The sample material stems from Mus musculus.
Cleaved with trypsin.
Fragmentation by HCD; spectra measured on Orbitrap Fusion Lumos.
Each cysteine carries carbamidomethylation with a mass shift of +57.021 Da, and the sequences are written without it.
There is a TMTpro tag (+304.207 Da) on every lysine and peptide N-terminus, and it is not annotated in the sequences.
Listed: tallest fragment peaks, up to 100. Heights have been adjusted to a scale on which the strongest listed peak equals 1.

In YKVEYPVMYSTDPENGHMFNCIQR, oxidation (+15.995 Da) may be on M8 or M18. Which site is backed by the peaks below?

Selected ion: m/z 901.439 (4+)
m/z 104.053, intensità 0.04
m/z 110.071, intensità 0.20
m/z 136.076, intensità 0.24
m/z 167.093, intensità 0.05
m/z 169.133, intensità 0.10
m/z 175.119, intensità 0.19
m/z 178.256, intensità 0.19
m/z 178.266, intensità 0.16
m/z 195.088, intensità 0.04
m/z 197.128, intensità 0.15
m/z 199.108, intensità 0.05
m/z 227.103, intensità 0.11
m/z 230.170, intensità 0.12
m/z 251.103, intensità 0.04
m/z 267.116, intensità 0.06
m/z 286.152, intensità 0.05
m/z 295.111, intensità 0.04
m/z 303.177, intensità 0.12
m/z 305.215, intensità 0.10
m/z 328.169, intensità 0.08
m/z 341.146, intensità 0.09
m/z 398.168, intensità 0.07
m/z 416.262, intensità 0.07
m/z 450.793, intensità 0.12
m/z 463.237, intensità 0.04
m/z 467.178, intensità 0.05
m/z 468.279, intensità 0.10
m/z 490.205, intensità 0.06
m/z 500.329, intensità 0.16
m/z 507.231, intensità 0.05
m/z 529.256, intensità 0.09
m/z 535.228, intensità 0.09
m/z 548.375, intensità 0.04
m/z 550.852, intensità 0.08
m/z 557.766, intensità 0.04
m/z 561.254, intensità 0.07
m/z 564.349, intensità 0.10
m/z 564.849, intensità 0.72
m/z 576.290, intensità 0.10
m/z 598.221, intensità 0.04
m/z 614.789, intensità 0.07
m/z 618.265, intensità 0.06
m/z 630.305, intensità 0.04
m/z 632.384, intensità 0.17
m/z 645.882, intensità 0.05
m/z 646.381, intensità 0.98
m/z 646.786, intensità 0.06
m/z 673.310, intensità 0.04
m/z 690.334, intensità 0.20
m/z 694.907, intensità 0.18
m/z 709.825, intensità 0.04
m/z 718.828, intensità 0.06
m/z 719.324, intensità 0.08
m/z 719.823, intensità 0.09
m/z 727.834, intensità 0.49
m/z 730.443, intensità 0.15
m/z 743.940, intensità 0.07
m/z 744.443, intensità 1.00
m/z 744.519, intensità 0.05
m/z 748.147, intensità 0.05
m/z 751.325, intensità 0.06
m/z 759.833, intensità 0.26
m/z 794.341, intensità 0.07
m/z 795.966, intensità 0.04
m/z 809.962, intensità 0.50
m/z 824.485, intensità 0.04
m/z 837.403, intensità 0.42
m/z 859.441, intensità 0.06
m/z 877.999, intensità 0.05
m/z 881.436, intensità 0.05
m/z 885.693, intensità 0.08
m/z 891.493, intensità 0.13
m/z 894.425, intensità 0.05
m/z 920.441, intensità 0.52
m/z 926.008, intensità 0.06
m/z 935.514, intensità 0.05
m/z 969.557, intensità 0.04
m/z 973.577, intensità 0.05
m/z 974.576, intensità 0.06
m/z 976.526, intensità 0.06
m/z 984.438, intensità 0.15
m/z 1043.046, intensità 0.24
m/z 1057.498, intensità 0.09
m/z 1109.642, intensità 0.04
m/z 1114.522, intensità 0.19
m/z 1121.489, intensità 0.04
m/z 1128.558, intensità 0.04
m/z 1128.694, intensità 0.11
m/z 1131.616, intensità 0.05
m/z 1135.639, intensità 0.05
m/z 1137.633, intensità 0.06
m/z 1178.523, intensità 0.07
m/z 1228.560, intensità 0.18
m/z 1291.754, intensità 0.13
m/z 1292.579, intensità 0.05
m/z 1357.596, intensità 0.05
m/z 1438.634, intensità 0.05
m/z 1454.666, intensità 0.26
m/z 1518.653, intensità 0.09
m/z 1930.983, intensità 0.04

Modification site M18, peptide YKVEYPVMYSTDPENGHM(ox)FNCIQR. The evidence from y(12)++ at 759.833, b(8)++ at 809.962 and b(12)++ at 1043.046 fits M18 and not M8.

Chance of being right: 0.99
Marked peaks:
m/z 104.053: immonium M
m/z 110.071: immonium H
m/z 136.076: immonium Y
m/z 167.093: internal GH-CO
m/z 169.133: internal PV-CO
m/z 175.119: y(1)
m/z 195.088: internal GH
m/z 197.128: internal PV
m/z 199.108: internal PE-CO
m/z 227.103: internal PE
m/z 251.103: internal YS
m/z 267.116: internal MY-CO
m/z 286.152: y(2)-NH3
m/z 295.111: internal MY
m/z 303.177: y(2)
m/z 305.215: cleaved tag
m/z 328.169: internal PVM
m/z 341.146: internal PEN
m/z 398.168: internal PENG
m/z 416.262: y(3)
m/z 450.793: b(2)++
m/z 467.178: internal YSTD
m/z 468.279: b(1)
m/z 500.329: b(3)++
m/z 529.256: y(8)-CH4SO++
m/z 535.228: internal PENGH
m/z 561.254: y(8)++
m/z 564.849: b(4)++
m/z 576.290: y(4)
m/z 614.789: y(10)-CH4SO++
m/z 646.381: b(5)++
m/z 646.786: y(10)++
m/z 673.310: y(5)-NH3
m/z 690.334: y(5)
m/z 694.907: b(6)++
m/z 727.834: y(12)-CH4SO++
m/z 744.443: b(7)++
m/z 751.325: y(12)-NH3++
m/z 759.833: y(12)++
m/z 809.962: b(8)++
m/z 824.485: internal KVEY
m/z 837.403: y(6)
m/z 891.493: b(9)++
m/z 920.441: y(7)-CH4SO
m/z 926.008: b(10)-H2O++
m/z 976.526: b(11)-H2O++
m/z 984.438: y(7)
m/z 1043.046: b(12)++
m/z 1057.498: y(8)-CH4SO
m/z 1114.522: y(9)-CH4SO
m/z 1121.489: y(8)
m/z 1128.694: b(4)
m/z 1178.523: y(9)
m/z 1228.560: y(10)-CH4SO
m/z 1291.754: b(5)
m/z 1454.666: y(12)-CH4SO
m/z 1518.653: y(12)